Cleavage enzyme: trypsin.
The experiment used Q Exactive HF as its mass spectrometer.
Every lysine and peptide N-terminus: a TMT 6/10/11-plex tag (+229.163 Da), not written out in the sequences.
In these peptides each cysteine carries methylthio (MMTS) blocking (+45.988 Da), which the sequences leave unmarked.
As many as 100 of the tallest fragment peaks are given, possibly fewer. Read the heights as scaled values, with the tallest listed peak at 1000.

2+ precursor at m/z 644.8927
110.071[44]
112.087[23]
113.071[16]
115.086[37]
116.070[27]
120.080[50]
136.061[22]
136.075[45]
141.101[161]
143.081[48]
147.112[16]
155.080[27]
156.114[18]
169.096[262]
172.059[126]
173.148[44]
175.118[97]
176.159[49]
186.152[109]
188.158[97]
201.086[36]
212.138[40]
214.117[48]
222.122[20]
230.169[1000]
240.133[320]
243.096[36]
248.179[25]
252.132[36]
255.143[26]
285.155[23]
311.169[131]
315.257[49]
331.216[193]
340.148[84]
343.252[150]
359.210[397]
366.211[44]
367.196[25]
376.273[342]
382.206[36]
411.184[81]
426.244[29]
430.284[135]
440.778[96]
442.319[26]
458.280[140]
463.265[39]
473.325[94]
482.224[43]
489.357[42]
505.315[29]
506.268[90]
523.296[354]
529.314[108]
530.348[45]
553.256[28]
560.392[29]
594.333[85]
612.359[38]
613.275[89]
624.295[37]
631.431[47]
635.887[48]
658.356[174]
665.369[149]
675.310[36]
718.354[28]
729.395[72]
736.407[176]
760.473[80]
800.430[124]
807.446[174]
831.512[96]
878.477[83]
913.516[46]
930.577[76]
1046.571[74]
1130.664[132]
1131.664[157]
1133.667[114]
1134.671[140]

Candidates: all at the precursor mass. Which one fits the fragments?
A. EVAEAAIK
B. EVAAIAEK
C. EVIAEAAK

A. Counting the matched b and y ions gives 14 for A, 9 for B and 6 for C.

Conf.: 99%
Peaks accounted for: y1 (376.27); y2 (489.36); y3 (560.39); y4 (631.43); y5 (760.47); y6 (831.51); y7 (930.58); b1 (359.21); b2 (458.28); b3 (529.31); b4 (658.36); b5 (729.40); b6 (800.43); b7 (913.52); a1 (331.22); a2 (430.28); precursor-18^2+ (635.89); whole tag (230.17)